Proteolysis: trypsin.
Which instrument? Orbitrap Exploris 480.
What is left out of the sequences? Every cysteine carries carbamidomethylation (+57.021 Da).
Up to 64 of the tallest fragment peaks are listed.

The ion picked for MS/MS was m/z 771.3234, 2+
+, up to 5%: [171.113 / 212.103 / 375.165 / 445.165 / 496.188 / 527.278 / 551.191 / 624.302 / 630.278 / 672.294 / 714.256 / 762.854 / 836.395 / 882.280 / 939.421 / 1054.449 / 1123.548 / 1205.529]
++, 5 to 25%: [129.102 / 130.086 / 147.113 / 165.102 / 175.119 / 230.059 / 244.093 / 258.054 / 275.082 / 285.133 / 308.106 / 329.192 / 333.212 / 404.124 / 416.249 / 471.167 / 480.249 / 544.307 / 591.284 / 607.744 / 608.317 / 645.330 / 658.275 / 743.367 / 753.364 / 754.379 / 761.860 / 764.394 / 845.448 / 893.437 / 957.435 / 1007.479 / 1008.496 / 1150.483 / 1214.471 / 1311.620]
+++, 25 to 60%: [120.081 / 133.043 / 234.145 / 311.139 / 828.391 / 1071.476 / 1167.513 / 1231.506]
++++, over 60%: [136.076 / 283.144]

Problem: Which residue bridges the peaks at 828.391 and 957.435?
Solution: The match is glutamate (E): gap 129.044, residue mass 129.043.

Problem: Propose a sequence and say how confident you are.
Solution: YFCNEGYQM(ox)VSK
Estimated confidence: very strong, 99%
Runners-up: none found

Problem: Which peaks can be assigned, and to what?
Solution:
immonium F: 120.081
y1-H2O: 129.102
y1-NH3: 130.086
immonium C(cam): 133.043
immonium Y: 136.076
y1: 147.113
y2: 234.145
internal NE: 244.093
internal CN: 275.082
a2: 283.144
internal FC: 308.106
b2: 311.139
y3: 333.212
internal CNE: 404.124
y4-CH4SO: 416.249
b3: 471.167
y4: 480.249
internal GYQM(ox): 496.188
y5-CH4SO: 544.307
internal FCNE: 551.191
y5-NH3: 591.284
y10-NH3^2: 607.744
b5: 714.256
y6-H2O: 753.364
y7-CH4SO: 764.394
y7: 828.391
y8-CH4SO: 893.437
y8-H2O: 939.421
y8: 957.435
y9-CH4SO: 1007.479
y9-NH3: 1054.449
y9: 1071.476
y10-CH4SO: 1167.513
y10-NH3: 1214.471
y10: 1231.506

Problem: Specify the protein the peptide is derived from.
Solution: Sushi domain-containing protein (A0A8C4NNZ1), residues 843 to 854.

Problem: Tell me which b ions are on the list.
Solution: b2, b3 and b5.